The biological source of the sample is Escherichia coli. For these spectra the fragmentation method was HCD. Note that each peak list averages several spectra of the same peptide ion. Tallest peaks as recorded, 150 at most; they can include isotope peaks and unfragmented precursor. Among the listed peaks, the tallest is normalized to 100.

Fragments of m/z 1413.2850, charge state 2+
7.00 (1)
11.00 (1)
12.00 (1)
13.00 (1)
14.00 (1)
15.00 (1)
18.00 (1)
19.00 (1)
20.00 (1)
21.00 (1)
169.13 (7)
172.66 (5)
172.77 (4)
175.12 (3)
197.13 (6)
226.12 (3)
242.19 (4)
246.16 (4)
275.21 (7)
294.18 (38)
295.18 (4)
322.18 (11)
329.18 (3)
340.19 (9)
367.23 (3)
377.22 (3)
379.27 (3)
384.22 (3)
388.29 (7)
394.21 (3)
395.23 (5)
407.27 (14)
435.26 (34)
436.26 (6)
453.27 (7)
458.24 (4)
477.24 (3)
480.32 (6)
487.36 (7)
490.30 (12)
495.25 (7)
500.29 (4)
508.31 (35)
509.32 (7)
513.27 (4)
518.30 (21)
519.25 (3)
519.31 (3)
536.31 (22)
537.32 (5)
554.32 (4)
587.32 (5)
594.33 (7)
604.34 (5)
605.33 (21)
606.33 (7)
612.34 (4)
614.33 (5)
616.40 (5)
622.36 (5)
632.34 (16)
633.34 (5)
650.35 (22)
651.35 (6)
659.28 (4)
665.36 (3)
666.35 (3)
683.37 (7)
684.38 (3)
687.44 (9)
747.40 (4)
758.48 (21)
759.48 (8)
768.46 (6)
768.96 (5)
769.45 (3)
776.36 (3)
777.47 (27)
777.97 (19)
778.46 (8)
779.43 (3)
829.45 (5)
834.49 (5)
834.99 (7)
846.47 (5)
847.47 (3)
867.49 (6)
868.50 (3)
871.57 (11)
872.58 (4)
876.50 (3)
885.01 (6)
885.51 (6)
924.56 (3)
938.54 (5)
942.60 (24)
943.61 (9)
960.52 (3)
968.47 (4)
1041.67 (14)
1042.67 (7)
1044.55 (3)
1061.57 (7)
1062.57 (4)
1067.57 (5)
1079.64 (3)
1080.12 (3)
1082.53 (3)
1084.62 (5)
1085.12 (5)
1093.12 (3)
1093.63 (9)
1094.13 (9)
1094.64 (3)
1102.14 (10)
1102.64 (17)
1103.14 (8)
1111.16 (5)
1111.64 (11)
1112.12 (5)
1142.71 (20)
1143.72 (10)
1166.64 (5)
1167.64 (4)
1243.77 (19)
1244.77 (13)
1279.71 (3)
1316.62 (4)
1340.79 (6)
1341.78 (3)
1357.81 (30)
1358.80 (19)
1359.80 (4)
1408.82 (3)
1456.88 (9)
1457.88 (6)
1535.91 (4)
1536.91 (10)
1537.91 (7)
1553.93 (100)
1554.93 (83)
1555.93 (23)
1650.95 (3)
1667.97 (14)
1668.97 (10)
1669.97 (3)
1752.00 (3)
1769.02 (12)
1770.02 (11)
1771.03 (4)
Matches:
* TCPKAC[+57.0215]IGIITNPVNTTVAIAAEVLKK (99%)
Molecular formula: C124H217N33O37S2
Explained intensity: 52%
Bond coverage: 15 of 26
Source protein: Malate dehydrogenase (mdh, P61889)
Protein's organism: Escherichia coli
Order taken from the database: T1-I10, A19-I20
Fragment matches:
169.13	PV-CO internal
197.13	PV internal
242.19	LK internal
275.21	y2
329.18	ITN internal
388.29	y3
487.36	y4
513.27	PVNTT internal
612.34	PVNTTV internal
616.40	y5
687.44	y6
758.48	y7
759.48	y7 13C
768.46	y15-H2O++
768.96	y15-NH3++
769.45	y15-NH3++ 13C
777.47	y15++
777.97	y15++ 13C
778.46	y15++ 13C2
834.49	y16++
834.99	y16++ 13C
876.50	y17-NH3++
885.01	y17++
885.51	y17++ 13C
942.60	y9
943.61	y9 13C
1041.67	y10
1042.67	y10 13C
1142.71	y11
1143.72	y11 13C
1243.77	y12
1244.77	y12 13C
1340.79	y13-NH3
1341.78	y13-NH3 13C
1357.81	y13
1358.80	y13 13C
1359.80	y13 13C2
1456.88	y14
1457.88	y14 13C
1535.91	y15-H2O
1536.91	y15-NH3
1537.91	y15-NH3 13C
1553.93	y15
1554.93	y15 13C
1555.93	y15 13C2
1650.95	y16-NH3
1667.97	y16
1668.97	y16 13C
1669.97	y16 13C2
1752.00	y17-NH3
1769.02	y17
1770.02	y17 13C
1771.03	y17 13C2